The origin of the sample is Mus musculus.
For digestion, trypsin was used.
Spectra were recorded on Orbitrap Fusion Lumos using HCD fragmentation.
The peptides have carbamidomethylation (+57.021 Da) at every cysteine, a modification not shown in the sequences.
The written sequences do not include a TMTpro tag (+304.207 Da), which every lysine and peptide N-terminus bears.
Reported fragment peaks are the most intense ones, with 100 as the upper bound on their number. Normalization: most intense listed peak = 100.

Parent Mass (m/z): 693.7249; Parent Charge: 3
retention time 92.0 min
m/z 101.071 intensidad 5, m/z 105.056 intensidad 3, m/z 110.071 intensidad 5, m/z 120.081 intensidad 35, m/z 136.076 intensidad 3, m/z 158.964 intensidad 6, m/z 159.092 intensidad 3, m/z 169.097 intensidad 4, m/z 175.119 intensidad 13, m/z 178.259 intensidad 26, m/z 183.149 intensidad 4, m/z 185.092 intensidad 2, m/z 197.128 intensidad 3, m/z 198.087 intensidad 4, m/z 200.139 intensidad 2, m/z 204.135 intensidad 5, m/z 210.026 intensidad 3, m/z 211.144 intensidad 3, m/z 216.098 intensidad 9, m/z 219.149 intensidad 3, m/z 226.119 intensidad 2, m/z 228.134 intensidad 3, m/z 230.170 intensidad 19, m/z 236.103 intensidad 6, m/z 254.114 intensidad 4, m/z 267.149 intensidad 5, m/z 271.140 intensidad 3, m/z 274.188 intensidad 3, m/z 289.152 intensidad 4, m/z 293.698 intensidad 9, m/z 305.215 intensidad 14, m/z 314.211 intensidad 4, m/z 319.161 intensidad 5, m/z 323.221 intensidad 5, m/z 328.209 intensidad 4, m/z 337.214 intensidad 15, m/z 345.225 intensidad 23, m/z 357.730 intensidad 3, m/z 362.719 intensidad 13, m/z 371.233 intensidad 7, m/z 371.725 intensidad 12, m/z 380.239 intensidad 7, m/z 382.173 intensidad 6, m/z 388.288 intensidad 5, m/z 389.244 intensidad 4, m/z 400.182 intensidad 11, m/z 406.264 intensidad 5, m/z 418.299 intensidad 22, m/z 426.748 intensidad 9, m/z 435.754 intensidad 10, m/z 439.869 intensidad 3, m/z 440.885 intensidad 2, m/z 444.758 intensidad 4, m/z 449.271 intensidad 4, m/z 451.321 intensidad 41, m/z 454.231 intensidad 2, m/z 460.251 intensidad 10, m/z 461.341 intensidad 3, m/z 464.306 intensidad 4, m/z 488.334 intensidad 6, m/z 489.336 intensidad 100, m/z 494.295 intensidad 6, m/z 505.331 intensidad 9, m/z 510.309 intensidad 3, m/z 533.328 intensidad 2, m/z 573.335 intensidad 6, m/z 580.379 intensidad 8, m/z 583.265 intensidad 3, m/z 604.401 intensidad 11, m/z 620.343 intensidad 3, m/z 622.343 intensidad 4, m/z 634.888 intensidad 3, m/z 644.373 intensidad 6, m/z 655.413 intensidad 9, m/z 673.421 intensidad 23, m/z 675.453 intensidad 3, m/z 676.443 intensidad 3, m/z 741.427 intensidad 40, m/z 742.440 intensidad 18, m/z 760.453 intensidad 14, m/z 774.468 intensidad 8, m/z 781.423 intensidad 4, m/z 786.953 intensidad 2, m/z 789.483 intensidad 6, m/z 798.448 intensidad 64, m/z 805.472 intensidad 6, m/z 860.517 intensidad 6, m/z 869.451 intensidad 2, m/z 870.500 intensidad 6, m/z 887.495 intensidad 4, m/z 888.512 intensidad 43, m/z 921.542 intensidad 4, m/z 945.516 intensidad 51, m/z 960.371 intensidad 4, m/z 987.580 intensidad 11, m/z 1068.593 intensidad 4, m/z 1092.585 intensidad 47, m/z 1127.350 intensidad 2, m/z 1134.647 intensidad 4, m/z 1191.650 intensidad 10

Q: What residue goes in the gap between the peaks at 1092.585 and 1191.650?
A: The gap equals 99.065 and corresponds to valine (V), which has a residue mass of 99.068.

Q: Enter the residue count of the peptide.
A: Its length is 17 residues.

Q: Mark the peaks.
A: y1 175.12 | y2 274.19 | y3 345.23 | y4 460.25 | y5 573.34 | y6 644.37 | y7 741.43 | y8 798.45 | y9 945.52 | y10 1092.59 | y11 1191.65 | b1 418.30 | b2 489.34 | b4 673.42 | b5 760.45 | b6 888.51 | b7 987.58 | b8 1134.65 | y8-17 781.42 | b4-18 655.41 | b5-18 742.44 | b6-18 870.50 | a2 461.34 | a6 860.52 | int(AP) 169.10 | int(PS) 185.09 | int(SQ-18) 198.09 | int(QV-28) 200.14 | int(SQ) 216.10 | int(GPA) 226.12 | int(QV) 228.13 | int(PSSQ) 400.18 | immonium Q 101.07 | immonium F 120.08 | intact tag 305.22

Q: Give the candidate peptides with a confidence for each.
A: LAPSSQVFFGPALDAVR (confident, 99%)

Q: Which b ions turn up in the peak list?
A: b1, b2, b4, b5, b6, b7 and b8.

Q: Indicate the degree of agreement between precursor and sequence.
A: The theoretical m/z is 693.7234, which gives an error of +2.1 ppm.

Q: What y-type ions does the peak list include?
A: y1, y2, y3, y4, y5, y6, y7, y8, y9, y10 and y11.

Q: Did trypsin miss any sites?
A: No missed cleavages.